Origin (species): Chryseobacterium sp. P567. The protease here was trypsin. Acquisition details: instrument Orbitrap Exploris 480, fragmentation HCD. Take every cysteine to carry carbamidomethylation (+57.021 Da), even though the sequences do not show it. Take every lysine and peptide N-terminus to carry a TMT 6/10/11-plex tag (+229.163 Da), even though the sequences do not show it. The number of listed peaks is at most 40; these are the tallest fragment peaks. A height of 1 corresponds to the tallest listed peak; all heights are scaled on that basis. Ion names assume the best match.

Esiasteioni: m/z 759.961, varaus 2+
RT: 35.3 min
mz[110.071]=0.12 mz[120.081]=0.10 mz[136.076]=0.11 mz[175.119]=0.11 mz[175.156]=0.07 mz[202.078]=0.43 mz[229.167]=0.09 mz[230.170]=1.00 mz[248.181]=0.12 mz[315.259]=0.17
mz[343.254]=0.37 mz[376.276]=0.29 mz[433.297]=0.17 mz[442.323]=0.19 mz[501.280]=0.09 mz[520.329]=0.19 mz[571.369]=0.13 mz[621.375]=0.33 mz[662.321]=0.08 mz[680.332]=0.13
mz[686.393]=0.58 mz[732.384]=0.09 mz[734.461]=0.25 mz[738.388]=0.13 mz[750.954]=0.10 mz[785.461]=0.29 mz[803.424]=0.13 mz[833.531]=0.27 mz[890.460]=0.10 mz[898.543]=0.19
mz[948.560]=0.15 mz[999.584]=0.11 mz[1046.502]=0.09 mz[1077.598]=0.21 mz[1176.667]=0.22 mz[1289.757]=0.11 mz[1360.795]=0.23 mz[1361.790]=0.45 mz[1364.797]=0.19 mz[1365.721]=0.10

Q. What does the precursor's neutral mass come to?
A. From (m/z − 1.00728) × 2 we get 1517.907 Da.

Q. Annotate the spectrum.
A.
y1 +K 376.276
y2 +G 433.297
y3 +S 520.329
y4 +T 621.375
y5 +I 734.461
y6 +V 833.531
y7 +D 948.560
y8 +E 1077.598
y9 +V 1176.667
b1 +L 343.254
b2 +V 442.323
b3 +E 571.369
b4 +D 686.393
b5 +V 785.461
b6 +I 898.543
b7 +T 999.584
a1 315.259
p-H2O²⁺ 750.954
whole tag 230.170

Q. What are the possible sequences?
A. LVEDVITSGK
Estimated probability: 0.99